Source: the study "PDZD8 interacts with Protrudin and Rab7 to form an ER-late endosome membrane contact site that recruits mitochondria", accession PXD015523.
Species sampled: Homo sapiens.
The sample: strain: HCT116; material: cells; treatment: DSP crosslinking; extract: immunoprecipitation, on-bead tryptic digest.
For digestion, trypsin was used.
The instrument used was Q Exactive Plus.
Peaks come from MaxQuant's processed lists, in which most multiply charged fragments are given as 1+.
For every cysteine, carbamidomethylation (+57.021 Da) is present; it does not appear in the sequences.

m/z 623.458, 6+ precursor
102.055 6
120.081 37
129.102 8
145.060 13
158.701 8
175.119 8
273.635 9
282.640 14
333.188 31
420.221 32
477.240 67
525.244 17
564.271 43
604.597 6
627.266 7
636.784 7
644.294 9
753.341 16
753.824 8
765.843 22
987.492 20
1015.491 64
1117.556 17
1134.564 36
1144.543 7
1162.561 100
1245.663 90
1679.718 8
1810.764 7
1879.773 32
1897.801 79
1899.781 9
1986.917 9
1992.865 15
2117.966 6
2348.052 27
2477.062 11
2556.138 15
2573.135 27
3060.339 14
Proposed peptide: KEKEEEELFPESERPEMLSEQEHMSISGSSAR
Estimated confidence: high, 90%
PTMs: none | Molecular formula: C155H247N43O60S2 | Backbone bonds with an ion: 11 of 31 | Protein: Poly(U)-binding-splicing factor PUF60 (PUF60, Q9UHX1) | Organism: Homo sapiens | Precursor neutral mass: 3734.704 Da
What each peak is: 175.119 (y1 +R); 333.188 (y3 +SA); 420.221 (y4 +S); 477.240 (y5 +G); 564.271 (y6 +S); 282.640 (y6^2); 753.341 (y14^2); 2348.052 (y21); 1015.491 (b8); 1162.561 (b9 +F); 1986.917 (b16); 2117.966 (b17 +M); 273.635 (y6-18^2); 636.784 (y12-17^2); 2556.138 (y23-18); 1144.543 (b9-18); 987.492 (a8); 1134.564 (a9); 145.060 (int(SG)); 102.055 (imm(E)); 120.081 (imm(F))